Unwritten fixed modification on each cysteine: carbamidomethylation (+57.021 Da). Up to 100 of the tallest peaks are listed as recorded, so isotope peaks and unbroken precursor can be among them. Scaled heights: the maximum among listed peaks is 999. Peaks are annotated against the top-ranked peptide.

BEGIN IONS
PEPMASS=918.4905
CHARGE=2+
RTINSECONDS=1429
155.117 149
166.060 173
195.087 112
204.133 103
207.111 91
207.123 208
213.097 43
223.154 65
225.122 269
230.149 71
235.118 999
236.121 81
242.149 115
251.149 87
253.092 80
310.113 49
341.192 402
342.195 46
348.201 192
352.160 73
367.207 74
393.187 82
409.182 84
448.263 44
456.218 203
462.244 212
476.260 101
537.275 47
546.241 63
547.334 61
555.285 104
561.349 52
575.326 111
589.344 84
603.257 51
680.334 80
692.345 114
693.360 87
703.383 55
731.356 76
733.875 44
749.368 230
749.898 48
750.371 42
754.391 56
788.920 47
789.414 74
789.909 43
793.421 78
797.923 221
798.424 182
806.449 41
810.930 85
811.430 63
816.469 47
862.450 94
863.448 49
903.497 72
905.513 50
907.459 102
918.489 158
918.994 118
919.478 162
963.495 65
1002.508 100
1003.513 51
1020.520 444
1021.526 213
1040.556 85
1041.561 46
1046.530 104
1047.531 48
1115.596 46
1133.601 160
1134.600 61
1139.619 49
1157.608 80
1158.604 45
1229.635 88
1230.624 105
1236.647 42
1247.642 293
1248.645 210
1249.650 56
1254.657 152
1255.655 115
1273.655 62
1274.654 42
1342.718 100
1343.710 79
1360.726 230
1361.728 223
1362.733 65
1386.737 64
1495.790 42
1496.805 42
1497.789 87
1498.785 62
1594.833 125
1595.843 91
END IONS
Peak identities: y2 +GK at 204.133, y3 +H at 341.192, y4 +D at 456.218, y5 +V at 555.285, y6 +H at 692.345, y7 +G at 749.368, y8 +I at 862.450, y9 +T at 963.495, y10 +G at 1020.520, y11 +I at 1133.601, y12 +N at 1247.642, y13 +L at 1360.726, y14 +H at 1497.789, y15 +P at 1594.833, y15++ at 797.923, b2 +[Delta:H(2)C(2)]-SK at 242.149, b4 +PH at 476.260, b5 +L at 589.344, b6 +N at 703.383, b7 +I at 816.469, b14 at 1495.790, y5-H2O at 537.275, y7-H2O at 731.356, y10-H2O at 1002.508, y11-H2O at 1115.596, y12-H2O at 1229.635, y12-NH3 at 1230.624, y13-H2O at 1342.718, y15-H2O++ at 788.920, y15-NH3++ at 789.414, b2-NH3 at 225.122, a4 at 448.263, a5 at 561.349, prec++ at 918.489, int(GH) at 195.087, int(PH-CO) at 207.123, int(HL-CO) at 223.154, int(PH) at 235.118, int(HL) at 251.149, int(DH) at 253.092, int(DHG) at 310.113, int(PHL) at 348.201, int(HVD) at 352.160, int(GHVD) at 409.182, int(PHLN) at 462.244, int(PHLNI) at 575.326, int(PH) isotope at 236.121, y3 isotope at 342.195, y7 isotope at 750.371, y15-NH3++ isotope at 789.909, y15++ isotope at 798.424, y8 isotope at 863.448, prec++ isotope at 918.994, y10-H2O isotope at 1003.513, y10 isotope at 1021.526, y11 isotope at 1134.600, y12 isotope at 1248.645, y12 2nd isotope at 1249.650, y13-H2O isotope at 1343.710, y13 isotope at 1361.728, y13 2nd isotope at 1362.733, b14 isotope at 1496.805, y14 isotope at 1498.785, y15 isotope at 1595.843
Candidate: [Delta:H(2)C(2)]-SKPHLNIGTIGHVDHGK, 0.85
PTMs: an acetaldehyde adduct on the N-terminus
Monoisotopic mass: 1834.9802 Da
Explained intensity: 76%
Bonds covered: 14 of 16
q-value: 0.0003
Precursor neutral mass: 1834.966 Da

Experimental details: The sample was taken from Flavobacterium johnsoniae UW101. Sample conditions: strain: UW101; material: soluble fraction; extract: SDS-PAGE gel bands, trypsin digest. Protease for the digest: trypsin. The experiment used Orbitrap Fusion Lumos as its mass spectrometer.